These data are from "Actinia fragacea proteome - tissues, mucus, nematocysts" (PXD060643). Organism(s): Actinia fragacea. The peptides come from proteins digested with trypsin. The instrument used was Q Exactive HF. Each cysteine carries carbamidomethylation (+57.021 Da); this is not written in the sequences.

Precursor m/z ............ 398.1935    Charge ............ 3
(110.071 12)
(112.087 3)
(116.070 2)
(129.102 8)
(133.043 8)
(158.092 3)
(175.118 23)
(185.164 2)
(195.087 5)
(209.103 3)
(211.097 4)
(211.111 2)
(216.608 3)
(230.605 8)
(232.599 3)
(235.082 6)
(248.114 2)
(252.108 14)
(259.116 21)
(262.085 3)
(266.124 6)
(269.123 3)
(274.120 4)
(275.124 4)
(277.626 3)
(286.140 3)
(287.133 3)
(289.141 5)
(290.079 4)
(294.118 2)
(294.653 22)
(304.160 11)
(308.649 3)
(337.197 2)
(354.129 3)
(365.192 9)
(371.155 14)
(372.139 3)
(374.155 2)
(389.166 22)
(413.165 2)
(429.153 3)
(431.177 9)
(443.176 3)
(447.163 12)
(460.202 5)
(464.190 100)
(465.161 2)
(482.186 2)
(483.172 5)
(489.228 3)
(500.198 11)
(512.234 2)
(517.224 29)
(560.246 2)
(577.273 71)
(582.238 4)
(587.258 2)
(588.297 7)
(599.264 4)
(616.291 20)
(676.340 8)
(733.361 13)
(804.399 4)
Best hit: NHHAGVICER
Confidence in the match: almost certain
Lower-ranked matches: none found
Modified residues: only the fixed ones
Mass error: +1.6 ppm
Intensity explained: 84%
Observed mass: 1191.559 Da
Order not fixed by the main ion series: N1-H2
Interpreted peaks: {"464.190": "y3+", "577.273": "y4+", "517.224": "b5+", "175.118": "y1+", "389.166": "b3+", "259.116": "b5++", "616.291": "b6+", "252.108": "b2+", "371.155": "b3-H2O+", "733.361": "y6+", "447.163": "y3-NH3+", "110.071": "imm(H)", "304.160": "y2+", "500.198": "b5-NH3+", "365.192": "b7++", "676.340": "y5+", "133.043": "imm(C(cam))", "230.605": "b4++", "588.297": "a6+", "266.124": "int HAG", "235.082": "b2-NH3+", "460.202": "b4+", "195.087": "b3++", "289.141": "y4++", "275.124": "int HH", "290.079": "int CE", "804.399": "y7+", "274.120": "int IC", "599.264": "b6-NH3+", "209.103": "int HA", "308.649": "b6++", "232.599": "y3++", "158.092": "y1-NH3+", "489.228": "a5+", "443.176": "b4-NH3+", "112.087": "imm(R-NH3)", "287.133": "y2-NH3+", "372.139": "b3-NH3+", "262.085": "int CE-CO", "560.246": "y4-NH3+"}